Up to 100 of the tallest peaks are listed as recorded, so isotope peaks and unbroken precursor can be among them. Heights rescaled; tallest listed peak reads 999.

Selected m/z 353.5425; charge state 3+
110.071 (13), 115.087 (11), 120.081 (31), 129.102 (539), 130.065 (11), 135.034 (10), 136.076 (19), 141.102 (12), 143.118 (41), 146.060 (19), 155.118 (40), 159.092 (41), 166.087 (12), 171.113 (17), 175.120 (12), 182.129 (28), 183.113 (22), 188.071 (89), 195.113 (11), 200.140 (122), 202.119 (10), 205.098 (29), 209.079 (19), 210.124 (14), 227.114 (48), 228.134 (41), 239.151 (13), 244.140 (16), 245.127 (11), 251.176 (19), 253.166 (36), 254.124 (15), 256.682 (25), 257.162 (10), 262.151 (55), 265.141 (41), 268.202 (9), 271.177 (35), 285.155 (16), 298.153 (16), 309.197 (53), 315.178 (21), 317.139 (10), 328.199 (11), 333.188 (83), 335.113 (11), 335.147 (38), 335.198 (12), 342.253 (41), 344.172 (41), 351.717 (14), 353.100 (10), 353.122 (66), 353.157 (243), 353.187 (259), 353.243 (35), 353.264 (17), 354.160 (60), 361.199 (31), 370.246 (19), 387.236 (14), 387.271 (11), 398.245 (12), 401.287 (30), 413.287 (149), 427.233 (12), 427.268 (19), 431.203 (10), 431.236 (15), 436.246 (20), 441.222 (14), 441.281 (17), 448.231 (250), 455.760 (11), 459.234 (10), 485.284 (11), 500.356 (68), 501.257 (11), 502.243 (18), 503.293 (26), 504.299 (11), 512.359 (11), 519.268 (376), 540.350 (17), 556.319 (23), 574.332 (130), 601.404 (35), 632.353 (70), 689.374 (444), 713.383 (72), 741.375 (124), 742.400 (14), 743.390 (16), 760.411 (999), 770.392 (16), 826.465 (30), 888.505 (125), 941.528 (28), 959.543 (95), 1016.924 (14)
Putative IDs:
1) VAKAGLASRW: very strong
PTMs: none
Chemical formula: C48H79N15O12
Intensity explained: 50%
Bonds covered: 9 of 9
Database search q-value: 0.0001
Source protein: Amyloid beta A4 precursor protein-binding family B member 1-interacting protein (APBB1IP, Q7Z5R6)
Organism: Homo sapiens
Measured neutral mass: 1057.606 Da
Order taken from the database: none
Peaks accounted for: 141.102 b3-18^2+; 143.118 a2; 159.092 immonium W; 171.113 b2; 200.140 int AK; 205.098 y1; 244.140 int SR; 257.162 int KAG; 271.177 int AKA; 315.178 int ASR; 328.199 int AKAG; 342.253 a4; 344.172 y2-17; 361.199 y2; 370.246 b4; 427.268 b5; 431.203 y3-17; 436.246 y8-17^2+; 448.231 y3; 501.257 y4-18; 502.243 y4-17; 512.359 a6; 519.268 y4; 540.350 b6; 632.353 y5; 689.374 y6; 742.400 y7-18; 743.390 y7-17; 760.411 y7; 888.505 y8; 941.528 y9-18; 959.543 y9

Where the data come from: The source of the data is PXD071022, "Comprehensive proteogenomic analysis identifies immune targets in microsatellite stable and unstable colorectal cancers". The sample was taken from Homo sapiens. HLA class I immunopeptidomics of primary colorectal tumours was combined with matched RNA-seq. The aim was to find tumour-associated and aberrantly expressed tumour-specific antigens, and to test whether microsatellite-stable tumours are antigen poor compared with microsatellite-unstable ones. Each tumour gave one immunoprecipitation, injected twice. Recorded for this sample: material: primary tumor tissue (colon); clinical group: colorectal adenocarcinoma; extract: HLA class I peptides (W6/32 immunoprecipitation). Protease treatment was omitted before the peptides were measured. Mass spectrometer: Orbitrap Ascend.